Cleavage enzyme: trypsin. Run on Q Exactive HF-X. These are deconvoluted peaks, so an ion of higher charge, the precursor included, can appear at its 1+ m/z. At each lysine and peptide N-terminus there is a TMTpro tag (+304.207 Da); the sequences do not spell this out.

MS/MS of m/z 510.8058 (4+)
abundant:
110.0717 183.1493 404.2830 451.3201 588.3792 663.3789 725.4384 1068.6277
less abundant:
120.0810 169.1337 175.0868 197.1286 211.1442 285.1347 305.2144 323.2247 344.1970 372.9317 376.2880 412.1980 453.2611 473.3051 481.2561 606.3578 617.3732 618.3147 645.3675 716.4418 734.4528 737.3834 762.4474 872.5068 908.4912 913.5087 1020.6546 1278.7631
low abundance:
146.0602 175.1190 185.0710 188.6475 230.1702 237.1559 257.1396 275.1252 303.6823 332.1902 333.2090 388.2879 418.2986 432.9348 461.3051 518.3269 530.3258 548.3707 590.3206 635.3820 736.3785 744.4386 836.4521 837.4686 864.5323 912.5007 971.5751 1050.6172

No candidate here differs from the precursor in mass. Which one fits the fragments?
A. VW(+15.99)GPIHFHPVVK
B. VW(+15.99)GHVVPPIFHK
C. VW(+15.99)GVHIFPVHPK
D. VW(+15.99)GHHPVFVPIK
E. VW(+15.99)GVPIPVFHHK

The answer is E.

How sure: very likely
Explained peaks:
Imm-H	110.0717
Imm-F	120.0810
int. VP-CO	169.1337
int. PI-CO	183.1493
int. VP	197.1286
int. PI	211.1442
int. FH-CO	257.1396
int. HH	275.1252
int. FH	285.1347
whole tag	305.2144
int. PVF	344.1970
a1	376.2880
b1	404.2830
y1	451.3201
int. PVFH	481.2561
y2	588.3792
b2	606.3578
int. PVFHH	618.3147
a3	635.3820
b3-H2O	645.3675
b3	663.3789
y3	725.4384
a4	734.4528
b4-H2O	744.4386
b4	762.4474
y4	872.5068
y5	971.5751
y6	1068.6277
y8	1278.7631